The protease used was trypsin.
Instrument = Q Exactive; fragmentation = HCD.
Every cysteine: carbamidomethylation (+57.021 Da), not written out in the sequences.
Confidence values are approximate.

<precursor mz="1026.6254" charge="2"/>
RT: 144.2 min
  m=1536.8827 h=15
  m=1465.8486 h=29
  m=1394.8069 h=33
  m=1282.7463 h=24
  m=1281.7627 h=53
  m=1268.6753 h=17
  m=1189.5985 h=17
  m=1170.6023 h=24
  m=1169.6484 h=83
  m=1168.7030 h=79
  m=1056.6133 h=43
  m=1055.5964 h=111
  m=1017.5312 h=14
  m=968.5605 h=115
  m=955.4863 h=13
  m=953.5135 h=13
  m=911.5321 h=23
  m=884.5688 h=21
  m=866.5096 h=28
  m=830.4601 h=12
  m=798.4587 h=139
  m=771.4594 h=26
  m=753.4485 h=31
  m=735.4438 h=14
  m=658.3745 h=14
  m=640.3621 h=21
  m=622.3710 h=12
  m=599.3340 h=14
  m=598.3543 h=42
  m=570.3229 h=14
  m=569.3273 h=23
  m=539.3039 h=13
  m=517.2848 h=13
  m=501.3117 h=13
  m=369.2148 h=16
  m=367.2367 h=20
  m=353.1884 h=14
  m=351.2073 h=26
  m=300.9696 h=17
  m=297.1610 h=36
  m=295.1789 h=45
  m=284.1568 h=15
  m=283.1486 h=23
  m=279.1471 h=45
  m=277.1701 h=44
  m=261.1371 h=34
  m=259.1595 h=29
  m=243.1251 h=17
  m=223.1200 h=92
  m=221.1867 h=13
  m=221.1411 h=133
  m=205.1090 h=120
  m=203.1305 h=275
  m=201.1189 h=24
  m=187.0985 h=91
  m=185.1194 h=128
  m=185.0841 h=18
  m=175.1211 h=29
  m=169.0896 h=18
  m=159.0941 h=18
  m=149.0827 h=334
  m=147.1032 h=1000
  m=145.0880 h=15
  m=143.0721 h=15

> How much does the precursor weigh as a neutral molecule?
2051.236 Da, found by subtracting 1.00728 from the m/z and multiplying the difference by 2.

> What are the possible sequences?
{"TTVLTAALLLSGIPAEVINR": "firm"}

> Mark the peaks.
y1 175.1211
b3-H2O 284.1568
y4 501.3117
b6-H2O 569.3273
b7-H2O 640.3621
b7 658.3745
b8-H2O 753.4485
b8 771.4594
y7 798.4587
y8 911.5321
y9 968.5605
y10 1055.5964
y12 1281.7627
y14 1465.8486
y15 1536.8827

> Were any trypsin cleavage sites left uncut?
Missed sites: 0.

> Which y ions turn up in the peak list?
y1, y4, y7, y8, y9, y10, y12, y14 and y15.